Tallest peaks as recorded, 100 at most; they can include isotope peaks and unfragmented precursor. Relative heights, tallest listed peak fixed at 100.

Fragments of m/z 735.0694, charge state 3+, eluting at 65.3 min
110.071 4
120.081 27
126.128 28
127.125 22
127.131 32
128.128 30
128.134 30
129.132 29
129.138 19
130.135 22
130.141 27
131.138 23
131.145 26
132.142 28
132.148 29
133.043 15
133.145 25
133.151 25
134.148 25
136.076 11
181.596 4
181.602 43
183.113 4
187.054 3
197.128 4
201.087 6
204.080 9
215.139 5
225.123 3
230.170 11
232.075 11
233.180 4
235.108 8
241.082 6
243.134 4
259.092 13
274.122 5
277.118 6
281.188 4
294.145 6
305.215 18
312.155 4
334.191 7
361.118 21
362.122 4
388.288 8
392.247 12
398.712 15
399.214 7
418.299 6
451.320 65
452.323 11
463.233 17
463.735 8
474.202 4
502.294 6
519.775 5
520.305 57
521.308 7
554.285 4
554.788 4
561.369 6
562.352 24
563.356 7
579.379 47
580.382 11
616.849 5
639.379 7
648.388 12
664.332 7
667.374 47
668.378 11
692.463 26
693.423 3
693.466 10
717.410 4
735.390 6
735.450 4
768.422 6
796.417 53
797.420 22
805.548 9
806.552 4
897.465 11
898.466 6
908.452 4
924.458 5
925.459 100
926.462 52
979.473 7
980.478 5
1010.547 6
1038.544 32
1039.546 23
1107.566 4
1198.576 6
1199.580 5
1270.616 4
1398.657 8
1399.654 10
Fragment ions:
y1 +K(+304.21) 451.320
y2 +Q 579.379
y3 +L 692.463
y4 +L 805.548
b1 +(+304.21)-S 392.247
b2 +Q 520.305
b3 +F 667.374
b4 +E 796.417
b5 +E 925.459
b6 +L 1038.544
b7 +C(+57.02) 1198.576
b9 +AE 1398.657
y2-H2O 561.369
y2-NH3 562.352
b2-H2O 502.294
a3 639.379
a4 768.422
a5 897.465
a6 1010.547
internal AE 201.087
internal C(+57.02)A-CO 204.080
internal EL-CO 215.139
internal EL-H2O 225.123
internal C(+57.02)A 232.075
internal EE-H2O 241.082
internal EL 243.134
internal EE 259.092
internal LC(+57.02) 274.122
internal FE 277.118
internal C(+57.02)AE 361.118
internal ELC(+57.02)A 474.202
F immonium 120.081
C(cam) immonium 133.043
whole tag 305.215
reporter ion 126.128
reporter ion 127.125
reporter ion 127.131
reporter ion 128.128
reporter ion 128.134
reporter ion 129.132
reporter ion 129.138
reporter ion 130.135
reporter ion 130.141
reporter ion 131.138
reporter ion 131.145
reporter ion 132.142
reporter ion 132.148
reporter ion 133.145
reporter ion 133.151
reporter ion 134.148
internal C(+57.02)AE isotope 362.122
y1 isotope 452.323
b2 isotope 521.308
y2-NH3 isotope 563.356
y2 isotope 580.382
b3 isotope 668.378
y3 isotope 693.466
b4 isotope 797.420
y4 isotope 806.552
a5 isotope 898.466
b5 isotope 926.462
b6 isotope 1039.546
b7 isotope 1199.580
b9 isotope 1399.654
Putative peptide: (+304.21)-SQFEELC(+57.02)AELLQK(+304.21)
Probability correct: 99%
Chemical formula: C85[13C]14H161N19[15N]4O30S
Theoretical neutral mass: 2202.1852 Da
Precursor mass error: +0.6 ppm
Cleavages seen: 11 of 12
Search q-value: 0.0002
Protein: Heat shock protein 105 kDa (Hsph1, Q61699)
Location: 304-316
Neutral mass: 2202.186 Da
Residues whose order the peaks leave open: A8-E9

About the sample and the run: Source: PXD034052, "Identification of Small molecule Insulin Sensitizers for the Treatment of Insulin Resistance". The origin of the sample is Mus musculus. The sample: multiplex: pooled TMTpro-16plex channels of mixed experimental conditions. Digestion of the proteins employed trypsin. Instrument: Orbitrap Eclipse; fragmentation: HCD.